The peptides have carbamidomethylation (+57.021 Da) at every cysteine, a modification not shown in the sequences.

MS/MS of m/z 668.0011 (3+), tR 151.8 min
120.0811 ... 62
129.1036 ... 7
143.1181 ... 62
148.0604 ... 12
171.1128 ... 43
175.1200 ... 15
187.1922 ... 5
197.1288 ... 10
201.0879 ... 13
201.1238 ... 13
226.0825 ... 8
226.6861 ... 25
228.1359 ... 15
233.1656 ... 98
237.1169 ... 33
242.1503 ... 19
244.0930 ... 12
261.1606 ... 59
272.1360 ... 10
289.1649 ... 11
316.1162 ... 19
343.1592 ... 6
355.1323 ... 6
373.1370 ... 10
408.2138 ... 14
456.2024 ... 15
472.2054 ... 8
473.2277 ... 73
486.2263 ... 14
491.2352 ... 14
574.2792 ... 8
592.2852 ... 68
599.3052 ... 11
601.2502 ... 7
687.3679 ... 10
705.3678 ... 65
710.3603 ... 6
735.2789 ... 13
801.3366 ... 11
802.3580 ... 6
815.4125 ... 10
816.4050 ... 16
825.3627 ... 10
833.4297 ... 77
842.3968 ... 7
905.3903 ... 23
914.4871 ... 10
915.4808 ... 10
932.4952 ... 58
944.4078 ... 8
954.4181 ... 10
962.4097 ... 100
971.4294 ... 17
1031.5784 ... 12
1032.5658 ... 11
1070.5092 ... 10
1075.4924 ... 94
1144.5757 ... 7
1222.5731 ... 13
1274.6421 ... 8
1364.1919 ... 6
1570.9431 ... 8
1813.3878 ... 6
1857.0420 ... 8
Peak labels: y1 = 175.1200 | y2 = 289.1649 | y3 = 491.2352 | y4 = 592.2852 | y5 = 705.3678 | y6 = 833.4297 | y7 = 932.4952 | y8 = 1031.5784 | y10 = 1274.6421 | y13++ = 816.4050 | b2 = 171.1128 | b3 = 242.1503 | b5 = 486.2263 | b6 = 599.3052 | b8 = 842.3968 | b9 = 971.4294 | b10 = 1070.5092 | y2-NH3 = 272.1360 | y3-H2O = 473.2277 | y4-H2O = 574.2792 | y5-H2O = 687.3679 | y6-H2O = 815.4125 | y6-H2O++ = 408.2138 | y7-H2O = 914.4871 | y7-NH3 = 915.4808 | b8-NH3 = 825.3627 | b9-NH3 = 954.4181 | a2 = 143.1181 | internal AE = 201.0879 | internal EN-H2O = 226.0825 | internal VQ = 228.1359 | internal EN = 244.0930 | internal AED = 316.1162 | internal NEV = 343.1592 | internal ENE = 373.1370 | internal DIEN = 472.2054
Peptide call: GLAEDIENEVVQITW(ox)NR (high, 90%)
Matched intensity: 54%; Bonds covered: 15 of 16; From protein: 116 kDa U5 small nuclear ribonucleoprotein component (EFTUD2, Q15029); Protein positions: 695-711; Protein's organism: Homo sapiens; Neutral mass: 2000.981 Da; Residues whose order the peaks leave open: G1-L2

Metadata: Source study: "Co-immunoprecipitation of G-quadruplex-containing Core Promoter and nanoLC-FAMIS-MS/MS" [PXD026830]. Source species: Homo sapiens. Sample conditions: strain: HEK293T; material: nuclear extract; extract: pull-down with biotinylated G4-containing core promoter DNA; treatment: TMPyP4; dose: 20 µM. Enzyme used for proteolysis: trypsin. Fragmentation by HCD; spectra measured on Orbitrap Exploris 480.